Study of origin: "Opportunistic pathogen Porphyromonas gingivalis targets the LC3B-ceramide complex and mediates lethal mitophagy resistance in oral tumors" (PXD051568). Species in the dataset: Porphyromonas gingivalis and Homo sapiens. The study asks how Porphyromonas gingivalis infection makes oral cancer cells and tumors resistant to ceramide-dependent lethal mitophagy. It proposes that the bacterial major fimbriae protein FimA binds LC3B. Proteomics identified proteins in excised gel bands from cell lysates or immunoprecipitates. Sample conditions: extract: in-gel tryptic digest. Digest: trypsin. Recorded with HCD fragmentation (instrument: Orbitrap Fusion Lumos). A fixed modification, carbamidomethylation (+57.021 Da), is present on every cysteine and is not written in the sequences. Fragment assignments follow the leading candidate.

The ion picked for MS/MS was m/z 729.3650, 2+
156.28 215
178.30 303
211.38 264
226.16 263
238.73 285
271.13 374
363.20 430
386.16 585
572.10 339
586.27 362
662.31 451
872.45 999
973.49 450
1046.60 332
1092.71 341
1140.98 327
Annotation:
y3 +STR: 363.20
y6 +PSD: 662.31
y8 +PI: 872.45
y9 +T: 973.49
b2 +[Formyl]-IE: 271.13
b3 +D: 386.16
b5 +VT: 586.27
Peptide matches:
- [Formyl]-IEDVTPIPSDSTR: 0.90
PTMs: formylation on the N-terminus
Error: +7.5 ppm
Cleavages seen: 6 of 12
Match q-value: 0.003
Measured neutral mass: 1456.715 Da
Residues whose order the peaks leave open: I1-E2, P6-I7, P8-D10, S11-R13